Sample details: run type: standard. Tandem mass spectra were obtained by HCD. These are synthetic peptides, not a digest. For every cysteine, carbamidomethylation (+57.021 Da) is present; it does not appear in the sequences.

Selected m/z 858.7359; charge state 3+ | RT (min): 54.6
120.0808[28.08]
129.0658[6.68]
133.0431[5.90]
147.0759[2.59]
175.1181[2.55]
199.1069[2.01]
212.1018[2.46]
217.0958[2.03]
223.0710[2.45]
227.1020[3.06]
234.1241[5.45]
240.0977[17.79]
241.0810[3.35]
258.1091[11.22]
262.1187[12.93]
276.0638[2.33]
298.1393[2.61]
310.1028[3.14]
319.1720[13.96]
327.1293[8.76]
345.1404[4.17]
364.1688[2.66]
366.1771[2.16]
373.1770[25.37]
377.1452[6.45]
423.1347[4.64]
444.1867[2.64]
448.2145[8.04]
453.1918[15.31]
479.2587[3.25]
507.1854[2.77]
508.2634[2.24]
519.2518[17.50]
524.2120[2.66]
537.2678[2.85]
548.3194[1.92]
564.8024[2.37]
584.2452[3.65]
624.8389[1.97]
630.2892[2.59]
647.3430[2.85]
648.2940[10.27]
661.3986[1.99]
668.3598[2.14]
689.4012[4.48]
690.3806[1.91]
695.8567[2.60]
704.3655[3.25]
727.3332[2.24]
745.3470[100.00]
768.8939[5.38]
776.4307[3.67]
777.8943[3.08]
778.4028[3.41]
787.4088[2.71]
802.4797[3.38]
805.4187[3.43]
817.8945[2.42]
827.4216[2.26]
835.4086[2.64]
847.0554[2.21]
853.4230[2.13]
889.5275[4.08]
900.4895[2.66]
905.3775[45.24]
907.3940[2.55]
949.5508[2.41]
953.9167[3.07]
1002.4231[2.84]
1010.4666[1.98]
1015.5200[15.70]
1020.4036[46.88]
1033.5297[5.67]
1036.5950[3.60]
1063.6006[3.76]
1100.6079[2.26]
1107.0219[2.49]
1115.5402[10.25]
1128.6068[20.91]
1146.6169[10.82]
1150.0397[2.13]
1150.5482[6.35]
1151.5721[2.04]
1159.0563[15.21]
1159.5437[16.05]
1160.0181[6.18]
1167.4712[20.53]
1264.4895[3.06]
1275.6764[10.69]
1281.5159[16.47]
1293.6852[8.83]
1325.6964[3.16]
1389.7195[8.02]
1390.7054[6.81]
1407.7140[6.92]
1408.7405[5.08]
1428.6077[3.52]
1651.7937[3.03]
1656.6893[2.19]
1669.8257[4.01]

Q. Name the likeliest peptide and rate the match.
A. {"EQSPLLHLDLFNFDCPEAEGSR": 0.99}

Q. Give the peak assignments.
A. 120.08 -> immonium F, 133.04 -> immonium C(cam), 175.12 -> y1+, 199.11 -> PE-CO internal, 227.10 -> PE internal, 234.12 -> FN-CO internal, 240.10 -> b2-H2O+, 241.08 -> b2-NH3+, 258.11 -> b2+, 262.12 -> FN internal, 276.06 -> DC internal, 298.14 -> PEA internal, 319.17 -> y3+, 327.13 -> b3-H2O+, 345.14 -> b3+, 364.17 -> y7-H2O++, 366.18 -> HLD internal, 373.18 -> y7++, 377.15 -> NFD internal, 423.13 -> FDC internal, 444.19 -> y8-H2O++, 448.21 -> y4+, 453.19 -> y8++, 479.26 -> LHLD internal, 508.26 -> b9-H2O++, 519.25 -> y5+, 524.21 -> FNFD internal, 537.27 -> b5-H2O+, 564.80 -> b10-H2O++, 584.25 -> y10++, 630.29 -> y6-H2O+, 647.34 -> b11++, 648.29 -> y6+, 668.36 -> b6+, 689.40 -> PLLHLD internal, 695.86 -> b12-NH3++, 704.37 -> b12++, 727.33 -> y7-H2O+, 745.35 -> y7+, 768.89 -> b13-H2O++, 777.89 -> b13++, 778.40 -> b13++ M+1, 787.41 -> b7-H2O+, 805.42 -> b7+, 835.41 -> b14++, 900.49 -> b8-H2O+, 905.38 -> y8+, 953.92 -> y16++, 1010.47 -> y17++, 1015.52 -> b9-H2O+, 1020.40 -> y9+, 1033.53 -> b9+, 1107.02 -> y19-NH3++, 1115.54 -> y19++, 1128.61 -> b10-H2O+, 1146.62 -> b10+, 1150.04 -> y20-H2O++, 1150.55 -> y20-NH3++, 1159.06 -> y20++, 1167.47 -> y10+, 1264.49 -> y11-NH3+, 1275.68 -> b11-H2O+, 1281.52 -> y11+, 1293.69 -> b11+, 1389.72 -> b12-H2O+, 1390.71 -> b12-NH3+, 1407.71 -> b12+, 1651.79 -> b14-H2O+, 1656.69 -> y14+, 1669.83 -> b14+

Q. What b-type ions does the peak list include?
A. b2, b3, b6, b7, b9, b10, b11, b12, b13 and b14.

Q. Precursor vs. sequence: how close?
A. m/z calculated: 858.7358. Resulting error: +0.1 ppm.

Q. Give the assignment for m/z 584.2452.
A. Assignment for m/z 584.2452: y10++, i.e. the last 10 residues (FDCPEAEGSR), charge 2+.

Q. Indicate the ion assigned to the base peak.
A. The ion at m/z 745.3470 is y7+, corresponding to the last 7 residues (PEAEGSR), charge 1+.